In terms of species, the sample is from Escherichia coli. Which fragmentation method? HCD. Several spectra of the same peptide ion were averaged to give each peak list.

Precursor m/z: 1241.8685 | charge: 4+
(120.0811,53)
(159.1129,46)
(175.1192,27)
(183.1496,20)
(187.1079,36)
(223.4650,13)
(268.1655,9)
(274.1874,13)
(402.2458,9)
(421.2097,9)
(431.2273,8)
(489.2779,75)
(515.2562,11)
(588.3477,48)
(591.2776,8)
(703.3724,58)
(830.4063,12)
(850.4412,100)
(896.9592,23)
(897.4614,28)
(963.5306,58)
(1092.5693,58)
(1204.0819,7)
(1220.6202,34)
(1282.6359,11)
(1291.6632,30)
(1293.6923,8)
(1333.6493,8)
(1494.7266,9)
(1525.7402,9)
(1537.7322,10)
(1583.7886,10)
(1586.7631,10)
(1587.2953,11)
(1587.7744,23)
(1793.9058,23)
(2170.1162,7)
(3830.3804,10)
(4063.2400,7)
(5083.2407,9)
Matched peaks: 175.12 [y1+], 274.19 [y2+], 402.25 [y3+], 489.28 [y4+], 588.35 [y5+], 703.37 [y6+], 850.44 [y7+], 963.53 [y8+], 1092.57 [y9+], 1220.62 [y10+], 1291.66 [y11+], 896.96 [y16++], 187.11 [b2+], 421.21 [b4+], 1586.76 [b31++], 591.28 [b6-H2O+], 159.11 [a2+], 268.17 [internal-PIG], 431.23 [internal-PIGY], 120.08 [F immonium], 897.46 [y16++ iso1]
Ranked matches:
1) SVFSSTGTGGGQEQTITSTWTTLAHHGMVIVPIGYAAQELFDVSQVR - highly likely
Calculated monoisotopic mass: 4963.4451 Da; Bond coverage: 14 of 46; Protein match: NAD(P)H dehydrogenase (quinone) (wrbA, P0A8G6); Protein positions: 109-155; Protein's organism: Escherichia coli